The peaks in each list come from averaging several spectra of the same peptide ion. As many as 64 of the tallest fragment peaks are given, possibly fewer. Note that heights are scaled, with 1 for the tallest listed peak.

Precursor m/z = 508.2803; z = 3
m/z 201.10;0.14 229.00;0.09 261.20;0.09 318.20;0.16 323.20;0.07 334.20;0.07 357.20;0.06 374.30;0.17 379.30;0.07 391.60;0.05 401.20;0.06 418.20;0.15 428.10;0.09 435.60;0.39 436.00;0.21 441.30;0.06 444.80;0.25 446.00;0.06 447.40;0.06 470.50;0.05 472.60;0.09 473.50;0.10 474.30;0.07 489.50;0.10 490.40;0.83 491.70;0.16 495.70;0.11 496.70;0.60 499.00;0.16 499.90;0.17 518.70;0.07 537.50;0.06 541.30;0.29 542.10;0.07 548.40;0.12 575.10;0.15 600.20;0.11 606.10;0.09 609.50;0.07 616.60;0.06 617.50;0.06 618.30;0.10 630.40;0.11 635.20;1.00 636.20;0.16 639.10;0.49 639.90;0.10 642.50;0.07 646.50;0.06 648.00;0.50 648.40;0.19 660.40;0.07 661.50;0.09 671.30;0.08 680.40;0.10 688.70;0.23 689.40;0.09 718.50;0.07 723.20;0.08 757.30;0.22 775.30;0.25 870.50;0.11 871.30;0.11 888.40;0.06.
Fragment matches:
m/z 261.20: y2 +NK
m/z 374.30: y3 +I
m/z 635.20: y5 +FN
m/z 318.20: y5(2+)
m/z 418.20: y7(2+) +SI
m/z 491.70: y8(2+) +F
m/z 548.40: y9(2+) +L
m/z 648.00: y11(2+) +QA
m/z 229.00: b2 +DI
m/z 428.10: b4 +QA
m/z 541.30: b5 +L
m/z 775.30: b7 +FS
m/z 888.40: b8 +I
m/z 444.80: b8(2+)
m/z 618.30: y5-NH3
m/z 639.10: y11-H2O(2+)
m/z 671.30: b6-NH3
m/z 379.30: b7-H2O(2+)
m/z 870.50: b8-H2O
m/z 435.60: b8-H2O(2+)
m/z 201.10: a2
m/z 636.20: y5+i
ID: DIQALFSIFNINK, 99%
Mods: none
Source protein: Putative glycine dehydrogenase (decarboxylating), mitochondrial (gcv2, Q09785)
Stretches of unproven order: D1-I2, Q3-A4, F9-N10, N12-K13

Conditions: Sample organism: Schizosaccharomyces pombe. MS2 fragmentation method: CID. MS2 resolution: low (0.5 m/z tolerance).